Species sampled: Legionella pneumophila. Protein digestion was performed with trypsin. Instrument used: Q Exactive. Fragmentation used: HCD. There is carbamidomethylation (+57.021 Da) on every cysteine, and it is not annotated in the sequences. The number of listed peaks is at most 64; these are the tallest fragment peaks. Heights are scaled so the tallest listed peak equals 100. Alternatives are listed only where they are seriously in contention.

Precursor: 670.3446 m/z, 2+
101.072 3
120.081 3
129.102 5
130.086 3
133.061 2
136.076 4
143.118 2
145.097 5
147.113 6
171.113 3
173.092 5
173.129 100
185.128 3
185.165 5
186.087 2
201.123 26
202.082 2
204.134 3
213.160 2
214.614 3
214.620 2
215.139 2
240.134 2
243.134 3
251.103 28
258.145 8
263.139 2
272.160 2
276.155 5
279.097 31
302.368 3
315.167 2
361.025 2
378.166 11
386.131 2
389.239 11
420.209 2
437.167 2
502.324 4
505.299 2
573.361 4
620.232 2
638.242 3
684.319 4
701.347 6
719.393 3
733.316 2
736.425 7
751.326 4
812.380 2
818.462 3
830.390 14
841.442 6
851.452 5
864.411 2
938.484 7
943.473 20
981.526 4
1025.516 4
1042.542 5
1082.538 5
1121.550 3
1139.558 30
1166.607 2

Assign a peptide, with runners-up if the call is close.
* SLGGSSDYAIIEK (0.99)

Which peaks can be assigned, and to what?
147.113 -> y1+, 276.155 -> y2+, 389.239 -> y3+, 502.324 -> y4+, 573.361 -> y5+, 736.425 -> y6+, 851.452 -> y7+, 938.484 -> y8+, 1025.516 -> y9+, 1082.538 -> y10+, 1139.558 -> y11+, 201.123 -> b2+, 258.145 -> b3+, 315.167 -> b4+, 129.102 -> y1-H2O+, 130.086 -> y1-NH3+, 719.393 -> y6-NH3+, 1121.550 -> y11-H2O+, 240.134 -> b3-H2O+, 173.129 -> a2+, 143.118 -> internal LG-CO, 171.113 -> internal LG, 185.128 -> internal AI, 202.082 -> internal GGS, 215.139 -> internal IE-CO, 243.134 -> internal IE, 251.103 -> internal DY-CO, 279.097 -> internal DY, 437.167 -> internal SDYA, 136.076 -> imm Y

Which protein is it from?
Alpha-L-glutamate ligase-like protein (I8Y58_001142, A0AAN5KQ96), residues 129 to 141 (not unique: other genes encoding it, 4).

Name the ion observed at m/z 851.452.
The peak at m/z 851.452 is the ion y7+, which here means the last 7 residues (DYAIIEK), charge 1+.

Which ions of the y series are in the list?
y1, y2, y3, y4, y5, y6, y7, y8, y9, y10 and y11.